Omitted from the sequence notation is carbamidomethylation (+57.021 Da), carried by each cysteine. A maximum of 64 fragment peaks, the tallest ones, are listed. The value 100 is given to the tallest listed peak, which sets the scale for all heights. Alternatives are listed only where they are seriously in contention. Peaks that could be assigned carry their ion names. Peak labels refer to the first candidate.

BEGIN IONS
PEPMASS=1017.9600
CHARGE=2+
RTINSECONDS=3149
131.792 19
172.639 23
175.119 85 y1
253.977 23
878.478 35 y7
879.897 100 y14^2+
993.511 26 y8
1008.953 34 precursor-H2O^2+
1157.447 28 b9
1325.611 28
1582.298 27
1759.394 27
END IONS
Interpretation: FEAMERYDDAIQLYDR
Confidence: 90%
PTMs: none; Chemical formula: C89H131N23O30S; Precursor error: -4.8 ppm; Share of listed intensity explained: 68%; Protein match: ER membrane protein complex subunit 2 (EMC2, Q15006); Organism: Homo sapiens; Measured neutral mass: 2033.905 Da; Residues whose order the peaks leave open: F1-E2, A3-D8, A10-D15

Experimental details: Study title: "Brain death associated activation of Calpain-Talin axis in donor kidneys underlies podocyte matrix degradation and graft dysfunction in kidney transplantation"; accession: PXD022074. Sample origin: Homo sapiens. Recorded for this sample: run type: fraction series; material: kidney cortex biopsy, pooled; fraction: gel slice 17. The sample was digested using trypsin. The instrument in this experiment was Q Exactive HF.